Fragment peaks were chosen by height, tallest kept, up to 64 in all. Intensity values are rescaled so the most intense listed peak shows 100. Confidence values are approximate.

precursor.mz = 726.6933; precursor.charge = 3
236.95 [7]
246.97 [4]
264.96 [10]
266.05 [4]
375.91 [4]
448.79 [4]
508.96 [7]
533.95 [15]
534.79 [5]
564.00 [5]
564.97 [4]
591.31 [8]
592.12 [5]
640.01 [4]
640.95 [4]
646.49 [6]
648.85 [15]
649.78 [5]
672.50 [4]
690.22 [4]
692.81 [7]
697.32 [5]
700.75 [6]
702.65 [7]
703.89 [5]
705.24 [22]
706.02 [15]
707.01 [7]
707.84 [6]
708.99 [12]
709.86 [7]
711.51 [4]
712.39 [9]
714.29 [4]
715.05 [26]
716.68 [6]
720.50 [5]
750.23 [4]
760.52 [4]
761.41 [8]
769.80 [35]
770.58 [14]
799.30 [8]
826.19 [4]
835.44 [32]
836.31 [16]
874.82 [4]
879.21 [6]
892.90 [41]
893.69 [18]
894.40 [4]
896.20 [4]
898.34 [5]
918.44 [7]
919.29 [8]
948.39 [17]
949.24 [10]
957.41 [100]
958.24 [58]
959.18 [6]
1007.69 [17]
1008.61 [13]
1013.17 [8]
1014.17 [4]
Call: YTEDMELDDAVHTAILTLK
Match probability: 99%
Calculated mass: 2177.0562 Da
Explained intensity: 40%
Neutral mass: 2177.058 Da
Labelled peaks:
- y10++, 533.95
- y11++, 591.31
- y12++, 648.85
- y13++, 705.24
- y14++, 769.80
- y15++, 835.44
- y16++, 892.90
- y17++, 957.41
- b2, 264.96
- y17-H2O++, 948.39

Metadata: The proteins underwent trypsin digestion. Ions fragmented via CID. Low-resolution MS/MS; allow 0.5 m/z on fragment masses.